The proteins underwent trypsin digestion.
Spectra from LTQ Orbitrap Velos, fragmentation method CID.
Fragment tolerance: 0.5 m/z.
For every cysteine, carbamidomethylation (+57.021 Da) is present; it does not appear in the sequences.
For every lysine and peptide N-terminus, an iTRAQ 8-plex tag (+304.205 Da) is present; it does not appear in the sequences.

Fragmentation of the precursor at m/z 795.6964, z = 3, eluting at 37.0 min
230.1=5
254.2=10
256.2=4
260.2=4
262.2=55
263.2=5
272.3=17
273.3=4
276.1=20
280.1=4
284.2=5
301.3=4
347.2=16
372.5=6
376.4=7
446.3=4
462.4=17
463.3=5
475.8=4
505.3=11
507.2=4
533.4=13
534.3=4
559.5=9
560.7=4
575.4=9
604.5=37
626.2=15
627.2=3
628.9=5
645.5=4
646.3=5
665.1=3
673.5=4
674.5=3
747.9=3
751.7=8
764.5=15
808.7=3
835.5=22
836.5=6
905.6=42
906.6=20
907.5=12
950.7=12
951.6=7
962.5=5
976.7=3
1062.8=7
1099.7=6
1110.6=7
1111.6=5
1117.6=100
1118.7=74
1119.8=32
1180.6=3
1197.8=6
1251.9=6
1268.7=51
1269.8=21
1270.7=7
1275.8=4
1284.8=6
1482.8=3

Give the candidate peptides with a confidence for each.
AEVCADCSAPDPGW(diox)ASISR
Assignment confidence: 90%

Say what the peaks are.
{"y_2": 262.2, "b_1": 376.4, "y_4": 462.4, "y_4 13C": 463.3, "b_2": 505.3, "y_5": 533.4, "y_5 13C": 534.3, "y_10++": 559.5, "b_3": 604.5, "b_9-H2O++": 626.2, "y_6": 751.7, "b_4": 764.5, "b_5": 835.5, "b_5 13C": 836.5, "y_8": 905.6, "y_8 13C": 906.6, "b_6": 950.7, "b_6 13C": 951.6, "b_15++": 962.5, "b_17++": 1062.8, "b_7": 1110.6, "b_7 13C": 1111.6, "y_10": 1117.6, "y_10 13C": 1118.7, "b_9": 1268.7, "b_9 13C": 1269.8, "y_12": 1275.8}

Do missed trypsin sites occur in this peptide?
Missed sites: 0.

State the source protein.
ARF GTPase-activating protein GIT1 (Git1, Q9Z272, Rattus norvegicus), residues 8 to 26.